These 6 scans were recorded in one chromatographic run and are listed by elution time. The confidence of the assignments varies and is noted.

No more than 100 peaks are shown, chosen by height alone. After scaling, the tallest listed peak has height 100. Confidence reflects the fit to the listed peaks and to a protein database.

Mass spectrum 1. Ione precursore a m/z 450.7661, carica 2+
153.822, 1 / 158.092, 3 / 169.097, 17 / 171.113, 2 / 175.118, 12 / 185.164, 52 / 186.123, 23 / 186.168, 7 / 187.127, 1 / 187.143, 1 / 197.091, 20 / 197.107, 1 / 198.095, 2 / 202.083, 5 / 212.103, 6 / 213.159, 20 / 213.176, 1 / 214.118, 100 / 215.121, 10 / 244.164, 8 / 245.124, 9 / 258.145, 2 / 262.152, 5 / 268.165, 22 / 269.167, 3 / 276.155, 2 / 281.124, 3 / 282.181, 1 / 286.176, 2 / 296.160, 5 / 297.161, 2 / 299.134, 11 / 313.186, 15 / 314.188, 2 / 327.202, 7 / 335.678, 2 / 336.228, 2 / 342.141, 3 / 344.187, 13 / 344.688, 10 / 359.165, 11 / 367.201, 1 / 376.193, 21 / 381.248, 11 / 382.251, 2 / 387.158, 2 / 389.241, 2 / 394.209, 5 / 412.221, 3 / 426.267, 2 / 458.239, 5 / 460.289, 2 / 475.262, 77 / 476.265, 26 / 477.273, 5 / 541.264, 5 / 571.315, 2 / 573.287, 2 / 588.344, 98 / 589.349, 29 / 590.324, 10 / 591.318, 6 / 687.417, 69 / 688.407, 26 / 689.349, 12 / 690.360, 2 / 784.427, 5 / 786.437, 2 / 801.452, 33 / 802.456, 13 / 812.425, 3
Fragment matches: none
Top hit: unidentified

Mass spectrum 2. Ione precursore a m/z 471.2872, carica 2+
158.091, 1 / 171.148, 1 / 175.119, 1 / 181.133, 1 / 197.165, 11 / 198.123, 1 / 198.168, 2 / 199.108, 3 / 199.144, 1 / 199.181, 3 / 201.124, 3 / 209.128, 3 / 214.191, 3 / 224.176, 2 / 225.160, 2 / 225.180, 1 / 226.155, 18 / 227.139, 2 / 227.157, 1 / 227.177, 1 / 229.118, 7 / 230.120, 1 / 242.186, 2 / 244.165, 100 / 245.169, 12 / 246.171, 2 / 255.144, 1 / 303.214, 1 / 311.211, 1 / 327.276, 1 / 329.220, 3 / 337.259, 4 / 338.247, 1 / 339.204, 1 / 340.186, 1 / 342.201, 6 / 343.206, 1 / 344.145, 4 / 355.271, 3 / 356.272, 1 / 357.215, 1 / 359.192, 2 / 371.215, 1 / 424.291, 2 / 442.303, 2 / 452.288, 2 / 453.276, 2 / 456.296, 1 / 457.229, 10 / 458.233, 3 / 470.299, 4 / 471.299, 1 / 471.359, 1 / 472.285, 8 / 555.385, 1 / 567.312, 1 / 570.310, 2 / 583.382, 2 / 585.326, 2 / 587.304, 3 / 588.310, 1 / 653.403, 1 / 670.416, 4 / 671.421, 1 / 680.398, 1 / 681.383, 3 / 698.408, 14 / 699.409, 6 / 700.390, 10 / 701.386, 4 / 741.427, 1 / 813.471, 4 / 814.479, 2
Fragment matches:
y2 +PK: 244.165
y3 +D: 359.192
y5 +DL: 587.304
y6 +L: 700.390
y7 +I: 813.471
b2 +KI: 242.186
b3 +L: 355.271
b5 +DL: 583.382
b6 +D: 698.408
y2-H2O: 226.155
y2-NH3: 227.139
b2-H2O: 224.176
b2-NH3: 225.160
b3-H2O: 337.259
b3-NH3: 338.247
b4-H2O: 452.288
b4-NH3: 453.276
b6-H2O: 680.398
b6-NH3: 681.383
a2: 214.191
a3: 327.276
a5: 555.385
a6: 670.416
internal-IL-CO: 199.181
internal-LD-CO: 201.124
internal-IL: 227.177
internal-LD: 229.118
internal-ILD: 342.201
internal-DLD: 344.145
internal-LDLD: 457.229
b2-H2O isotope: 225.180
y2-H2O isotope: 227.157
internal-LD isotope: 230.120
y2 isotope: 245.169
y2 2nd isotope: 246.171
internal-ILD isotope: 343.206
b3 isotope: 356.272
internal-LDLD isotope: 458.233
y5 isotope: 588.310
a6 isotope: 671.421
b6 isotope: 699.409
y7 isotope: 814.479
Top hit: KILDLDPK
Confidence: highly likely
Mods: none
Theoretical neutral mass: 940.5593 Da
Bond coverage: 5 of 7

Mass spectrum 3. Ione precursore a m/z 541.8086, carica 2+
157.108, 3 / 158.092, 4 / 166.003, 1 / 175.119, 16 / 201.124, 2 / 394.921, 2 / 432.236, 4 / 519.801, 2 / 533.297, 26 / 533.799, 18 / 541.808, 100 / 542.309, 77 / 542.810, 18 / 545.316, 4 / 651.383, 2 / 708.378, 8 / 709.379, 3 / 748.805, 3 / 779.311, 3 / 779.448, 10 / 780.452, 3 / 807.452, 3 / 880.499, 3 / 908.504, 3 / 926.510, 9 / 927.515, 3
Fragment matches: none
Top hit: no peptide assigned

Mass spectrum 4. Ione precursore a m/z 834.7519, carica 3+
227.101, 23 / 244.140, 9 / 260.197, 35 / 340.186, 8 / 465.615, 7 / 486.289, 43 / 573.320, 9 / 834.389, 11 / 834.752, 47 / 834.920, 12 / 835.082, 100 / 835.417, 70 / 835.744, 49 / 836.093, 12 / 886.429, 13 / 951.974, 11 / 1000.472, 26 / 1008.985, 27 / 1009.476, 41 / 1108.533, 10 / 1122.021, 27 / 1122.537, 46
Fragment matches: none
Top hit: not identified

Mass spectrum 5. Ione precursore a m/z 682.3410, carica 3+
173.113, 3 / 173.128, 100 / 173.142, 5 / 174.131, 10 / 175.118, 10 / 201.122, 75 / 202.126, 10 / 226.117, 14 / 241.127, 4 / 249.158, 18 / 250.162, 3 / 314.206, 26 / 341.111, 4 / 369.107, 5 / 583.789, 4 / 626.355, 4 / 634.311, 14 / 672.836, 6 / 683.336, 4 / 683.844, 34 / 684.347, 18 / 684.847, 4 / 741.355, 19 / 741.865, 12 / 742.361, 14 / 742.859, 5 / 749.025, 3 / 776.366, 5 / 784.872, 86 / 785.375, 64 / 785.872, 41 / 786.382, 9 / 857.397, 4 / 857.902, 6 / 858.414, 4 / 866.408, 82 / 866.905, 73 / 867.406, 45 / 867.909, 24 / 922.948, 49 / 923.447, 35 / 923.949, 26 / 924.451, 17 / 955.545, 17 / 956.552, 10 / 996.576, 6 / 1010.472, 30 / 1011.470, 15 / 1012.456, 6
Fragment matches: none
Top hit: not identified

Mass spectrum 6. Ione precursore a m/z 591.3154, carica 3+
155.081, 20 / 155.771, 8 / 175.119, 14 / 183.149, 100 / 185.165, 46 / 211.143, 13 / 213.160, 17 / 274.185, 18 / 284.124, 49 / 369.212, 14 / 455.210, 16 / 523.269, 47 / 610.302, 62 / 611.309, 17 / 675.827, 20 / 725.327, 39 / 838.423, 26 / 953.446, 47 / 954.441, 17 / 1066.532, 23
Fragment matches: none
Top hit: unidentified

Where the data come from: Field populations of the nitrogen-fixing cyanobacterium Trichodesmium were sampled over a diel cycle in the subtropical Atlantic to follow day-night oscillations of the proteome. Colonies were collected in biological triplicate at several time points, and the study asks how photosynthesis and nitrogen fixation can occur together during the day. Sample conditions: organism: Trichodesmium; material: colonies of mixed morphology; setting: open ocean surface, subtropical Atlantic; extract: SDS protein extract, tryptic digest. Proteolysis was carried out with trypsin. Data acquired on Q Exactive HF.